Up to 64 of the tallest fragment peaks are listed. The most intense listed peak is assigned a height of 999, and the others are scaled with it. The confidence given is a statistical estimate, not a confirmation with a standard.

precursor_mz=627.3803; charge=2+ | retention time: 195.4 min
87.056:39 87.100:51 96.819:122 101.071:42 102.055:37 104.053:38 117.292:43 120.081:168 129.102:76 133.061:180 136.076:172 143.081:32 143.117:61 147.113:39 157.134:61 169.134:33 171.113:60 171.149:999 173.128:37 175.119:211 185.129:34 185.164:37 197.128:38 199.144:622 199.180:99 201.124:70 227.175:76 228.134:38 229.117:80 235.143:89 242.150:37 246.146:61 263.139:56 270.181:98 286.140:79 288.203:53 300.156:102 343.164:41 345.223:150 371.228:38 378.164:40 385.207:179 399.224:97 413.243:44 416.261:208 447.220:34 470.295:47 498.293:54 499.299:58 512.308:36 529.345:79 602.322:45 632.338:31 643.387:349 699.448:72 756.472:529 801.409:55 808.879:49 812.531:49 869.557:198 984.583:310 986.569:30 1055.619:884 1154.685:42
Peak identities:
| m/z | ion |
|---|---|
| 175.12 | y1 |
| 288.20 | y2 |
| 345.22 | y3 |
| 416.26 | y4 |
| 529.35 | y5 |
| 643.39 | y6 |
| 756.47 | y7 |
| 869.56 | y8 |
| 984.58 | y9 |
| 1055.62 | y10 |
| 1154.69 | y11 |
| 199.14 | b2 |
| 270.18 | b3 |
| 385.21 | b4 |
| 498.29 | b5 |
| 171.15 | a2 |
| 470.30 | a5 |
| 143.12 | internal VA-28 |
| 157.13 | internal IA-28 |
| 171.11 | internal VA |
| 185.13 | internal IA |
| 199.18 | internal IL-28 |
| 201.12 | internal DI-28 |
| 227.18 | internal IL |
| 228.13 | internal LN |
| 229.12 | internal DI |
| 242.15 | internal IAG |
| 286.14 | internal VAD |
| 300.16 | internal ADI |
| 399.22 | internal VADI |
| 87.06 | imm N |
ID: VVADILNIAGIR [very strong, 99%]
Chemical formula: C56H100N16O16; Calculated mass: 1252.7503 Da; Matched intensity: 75%; Cleavages seen: 11 of 11; Precursor neutral mass: 1252.746 Da; Termini: one end was not made by the enzyme

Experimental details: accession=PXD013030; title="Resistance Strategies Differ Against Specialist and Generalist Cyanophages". The sample: organism: Synechococcus; treatment: uninfected. The enzyme used for digestion was trypsin. Fragment spectra were generated by HCD and measured on Q Exactive.